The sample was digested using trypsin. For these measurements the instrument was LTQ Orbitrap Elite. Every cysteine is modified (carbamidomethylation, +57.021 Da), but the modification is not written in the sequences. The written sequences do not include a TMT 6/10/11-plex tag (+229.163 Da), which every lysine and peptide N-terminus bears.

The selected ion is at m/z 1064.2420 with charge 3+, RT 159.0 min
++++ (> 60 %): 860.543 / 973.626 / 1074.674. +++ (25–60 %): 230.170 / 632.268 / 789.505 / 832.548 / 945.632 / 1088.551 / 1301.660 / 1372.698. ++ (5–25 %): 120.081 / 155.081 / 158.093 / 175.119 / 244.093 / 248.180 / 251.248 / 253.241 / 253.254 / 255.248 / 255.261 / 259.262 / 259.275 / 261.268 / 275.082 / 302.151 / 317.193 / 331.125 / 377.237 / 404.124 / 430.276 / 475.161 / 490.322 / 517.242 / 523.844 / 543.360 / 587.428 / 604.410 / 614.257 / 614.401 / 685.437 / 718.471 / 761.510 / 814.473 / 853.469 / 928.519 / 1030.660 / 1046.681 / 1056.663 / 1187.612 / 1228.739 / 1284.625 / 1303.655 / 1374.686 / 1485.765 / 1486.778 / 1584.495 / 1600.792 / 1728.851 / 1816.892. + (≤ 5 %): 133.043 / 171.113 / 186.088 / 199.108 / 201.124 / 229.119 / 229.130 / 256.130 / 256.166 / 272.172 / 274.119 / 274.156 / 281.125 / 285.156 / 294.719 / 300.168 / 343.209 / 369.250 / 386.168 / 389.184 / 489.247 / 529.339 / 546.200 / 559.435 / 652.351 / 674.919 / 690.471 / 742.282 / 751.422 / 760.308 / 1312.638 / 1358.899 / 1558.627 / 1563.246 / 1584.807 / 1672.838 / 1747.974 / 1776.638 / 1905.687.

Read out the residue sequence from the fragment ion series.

At charge 3+, a precursor m/z of 1064.2420 gives a neutral mass of 3189.704 Da.

y ladder from the C-terminus, baseline water + proton = 19.018:
y1 175.119: +156.101 = R
y3 317.193: +142.074 = maybe A + A
y4 430.276: +113.083 = L/I
y5 543.360: +113.084 = L/I
y6 614.401: +71.041 = A
y7 685.437: +71.036 = A
y8 814.473: +129.036 = E
y9 928.519: +114.046 = N
y10 1088.551: +160.032 = C(+57.02)
y11 1187.612: +99.061 = V
y12 1301.660: +114.048 = N
y13 1372.698: +71.038 = A
Step from the final y ion to the whole peptide (MH+): 1818.01 = a gap (residues unknown)

b-ion series, N-terminus onward, starting at 1.007 (a proton):
b1 587.428: +586.421 = K(+229.16) with the terminal +229.16
b2 718.471: +131.043 = M
b3 789.505: +71.034 = A
b4 860.543: +71.038 = A
b5 973.626: +113.083 = L/I
b6 1074.674: +101.048 = T
b8 1228.739: +154.065 = a gap (could be G + P, in either order)

Joining the ladders at b 1228.739 and y 1372.698: 590.28 = a gap (residues unknown)

Sequence with mass gaps: KMAALT[154.065 Da][590.28 Da]ANVCNEAALL[142.074 Da]R. L is written for L/I.

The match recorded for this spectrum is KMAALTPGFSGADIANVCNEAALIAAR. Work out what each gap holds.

154.065 = PG (calculated 154.074)
590.28 = FSGADI (calculated 590.270)
142.074 = AA (calculated 142.074)
Total: 3189.704 Da calculated, 3189.704 Da from the precursor.

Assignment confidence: confident, 99%
Fragment ions:
120.081: imm(F)
133.043: imm(C(cam))
155.081: PG internal
158.093: y_1-NH3
171.113: TP-CO internal
175.119: y_1
186.088: AN internal
199.108: TP internal
201.124: DI-CO internal
229.119: DI internal
229.130: y_2-NH3
230.170: tag ion
244.093: NE internal
256.130: TPG internal
256.166: AAL internal
275.082: CN internal
285.156: ANV internal
300.168: y_3-NH3
302.151: PGF internal
317.193: y_3
331.125: SGAD internal
369.250: AALI internal
386.168: NEAA internal
389.184: PGFS internal
404.124: CNE internal
430.276: y_4
475.161: CNEA internal
517.242: PGFSGA internal
543.360: y_5
559.435: a_1
587.428: b_1
614.401: y_6
685.437: y_7
690.471: a_2
718.471: b_2
761.510: a_3
789.505: b_3
814.473: y_8
832.548: a_4
853.469: b_13 2+
860.543: b_4
928.519: y_9
945.632: a_5
973.626: b_5
1046.681: a_6
1056.663: b_6-H2O
1074.674: b_6
1088.551: y_10
1187.612: y_11
1228.739: b_8
1284.625: y_12-NH3
1301.660: y_12
1372.698: y_13